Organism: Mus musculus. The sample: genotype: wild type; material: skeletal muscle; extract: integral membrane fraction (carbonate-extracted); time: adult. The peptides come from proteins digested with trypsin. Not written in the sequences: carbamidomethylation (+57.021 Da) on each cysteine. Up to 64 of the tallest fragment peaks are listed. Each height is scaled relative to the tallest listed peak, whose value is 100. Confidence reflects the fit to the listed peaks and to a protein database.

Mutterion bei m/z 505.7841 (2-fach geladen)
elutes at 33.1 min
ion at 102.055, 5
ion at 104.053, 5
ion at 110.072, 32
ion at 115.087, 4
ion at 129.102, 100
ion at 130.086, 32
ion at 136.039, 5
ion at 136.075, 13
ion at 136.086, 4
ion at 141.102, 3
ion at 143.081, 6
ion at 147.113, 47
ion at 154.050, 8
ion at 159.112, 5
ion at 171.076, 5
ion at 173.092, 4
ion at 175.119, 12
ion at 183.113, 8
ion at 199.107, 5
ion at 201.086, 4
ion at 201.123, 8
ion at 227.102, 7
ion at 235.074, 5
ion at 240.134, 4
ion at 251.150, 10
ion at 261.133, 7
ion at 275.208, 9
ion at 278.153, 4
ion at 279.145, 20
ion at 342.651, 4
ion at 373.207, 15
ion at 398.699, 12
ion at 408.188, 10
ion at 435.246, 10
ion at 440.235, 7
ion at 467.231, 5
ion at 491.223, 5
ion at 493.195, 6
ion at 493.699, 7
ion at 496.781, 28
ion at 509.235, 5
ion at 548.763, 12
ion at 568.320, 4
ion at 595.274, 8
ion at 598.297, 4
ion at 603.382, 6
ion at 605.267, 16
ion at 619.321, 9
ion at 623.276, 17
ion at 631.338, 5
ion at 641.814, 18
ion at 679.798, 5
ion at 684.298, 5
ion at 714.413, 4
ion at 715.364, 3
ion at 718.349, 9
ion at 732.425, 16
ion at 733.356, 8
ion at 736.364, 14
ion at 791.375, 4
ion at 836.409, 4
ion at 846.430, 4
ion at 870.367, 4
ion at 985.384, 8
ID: [Formyl]-IHETNLKK - 90%
Modifications: formylation on the N-terminus
Calculated monoisotopic mass: 1009.5556 Da
Mass error: -2.0 ppm
Share of listed intensity explained: 59%
Bond coverage: 7 of 7
Protein match: Aconitate hydratase, mitochondrial (Aco2, Q99KI0)
Organism: Mus musculus
Observed mass: 1009.554 Da
Stretches of unproven order: none
Fragment ions: immonium E 102.055, immonium H 110.072, y1-H2O 129.102, y1-NH3 130.086, y1 147.113, a2 251.150, b2-H2O 261.133, y2 275.208, b2 279.145, b3 408.188, y7 2+ 435.246, b4-H2O 491.223, p-H2O 2+ 496.781, b4 509.235, y5 603.382, b5-H2O 605.267, b5 623.276, y6-H2O 714.413, b6-H2O 718.349, y6 732.425, b6 736.364